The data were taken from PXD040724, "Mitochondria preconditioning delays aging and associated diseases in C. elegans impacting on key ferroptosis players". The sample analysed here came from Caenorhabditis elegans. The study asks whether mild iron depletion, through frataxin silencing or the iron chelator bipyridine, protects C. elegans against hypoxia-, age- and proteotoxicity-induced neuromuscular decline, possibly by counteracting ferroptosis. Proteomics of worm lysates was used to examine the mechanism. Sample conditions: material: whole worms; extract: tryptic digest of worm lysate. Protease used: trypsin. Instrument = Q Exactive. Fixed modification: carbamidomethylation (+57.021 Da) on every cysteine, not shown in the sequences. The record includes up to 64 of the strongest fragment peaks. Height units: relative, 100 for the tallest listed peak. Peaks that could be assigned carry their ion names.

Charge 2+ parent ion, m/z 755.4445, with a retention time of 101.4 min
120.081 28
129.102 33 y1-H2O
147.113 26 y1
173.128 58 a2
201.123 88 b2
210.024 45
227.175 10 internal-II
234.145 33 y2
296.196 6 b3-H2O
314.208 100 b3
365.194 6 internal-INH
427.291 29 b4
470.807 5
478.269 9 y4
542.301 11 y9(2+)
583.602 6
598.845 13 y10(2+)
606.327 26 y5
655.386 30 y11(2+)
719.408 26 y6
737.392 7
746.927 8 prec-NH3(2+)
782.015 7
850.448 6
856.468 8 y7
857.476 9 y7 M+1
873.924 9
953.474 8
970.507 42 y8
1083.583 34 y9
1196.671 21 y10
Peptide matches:
- SIIIINHIQMLSK: high
Modifications: none
Calculated monoisotopic mass: 1508.8749 Da
Explained intensity: 84%
Source protein: DNA replication licensing factor MCM3 (mcm-3, Q9XVR7)
Protein positions: 263-275
Species: Caenorhabditis elegans
Precursor neutral mass: 1508.874 Da